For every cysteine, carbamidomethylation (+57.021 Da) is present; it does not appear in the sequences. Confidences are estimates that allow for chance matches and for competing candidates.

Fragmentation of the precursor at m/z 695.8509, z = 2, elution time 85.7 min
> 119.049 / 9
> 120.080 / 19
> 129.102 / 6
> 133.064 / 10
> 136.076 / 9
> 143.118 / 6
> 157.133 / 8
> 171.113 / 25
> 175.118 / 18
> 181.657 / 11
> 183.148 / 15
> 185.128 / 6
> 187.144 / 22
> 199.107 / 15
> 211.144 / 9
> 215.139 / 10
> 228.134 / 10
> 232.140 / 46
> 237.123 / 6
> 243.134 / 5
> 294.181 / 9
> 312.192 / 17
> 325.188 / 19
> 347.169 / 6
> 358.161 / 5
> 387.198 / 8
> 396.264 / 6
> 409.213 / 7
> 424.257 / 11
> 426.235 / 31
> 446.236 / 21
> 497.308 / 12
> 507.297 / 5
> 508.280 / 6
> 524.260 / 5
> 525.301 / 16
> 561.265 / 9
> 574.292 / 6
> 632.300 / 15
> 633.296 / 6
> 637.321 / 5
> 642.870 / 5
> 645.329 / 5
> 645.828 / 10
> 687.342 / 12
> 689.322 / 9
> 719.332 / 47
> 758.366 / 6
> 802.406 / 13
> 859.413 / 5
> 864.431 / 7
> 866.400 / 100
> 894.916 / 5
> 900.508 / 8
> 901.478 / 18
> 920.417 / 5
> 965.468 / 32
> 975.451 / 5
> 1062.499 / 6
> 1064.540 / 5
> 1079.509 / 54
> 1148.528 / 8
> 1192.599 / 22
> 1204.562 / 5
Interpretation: TPLNVFSADVDGR
Probability: 0.99
Could also be: -
Monoisotopic mass: 1389.6888 Da; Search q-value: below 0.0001; Protein: Conserved protein (Rv0523c, O06389); Residues: 45-57; Protein's organism: Mycobacterium tuberculosis
Ions assigned:
ion	m/z
F immonium	120.080
a2	171.113
y1	175.118
internal-PL-CO	183.148
b2	199.107
internal-PL	211.144
internal-LN	228.134
y2	232.140
b3-H2O	294.181
b3	312.192
internal-PLN	325.188
y3	347.169
b4-NH3	409.213
internal-PLNV	424.257
b4	426.235
y4	446.236
a5	497.308
b5-H2O	507.297
b5-NH3	508.280
b5	525.301
y5	561.265
y6	632.300
y12++	645.329
p-NH3++	687.342
y7	719.332
y8	866.400
y9	965.468
y10	1079.509
y11	1192.599

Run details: The biological source of the sample is Mycobacterium tuberculosis H37Rv. The enzyme used for digestion was trypsin. Data acquired on Orbitrap Eclipse.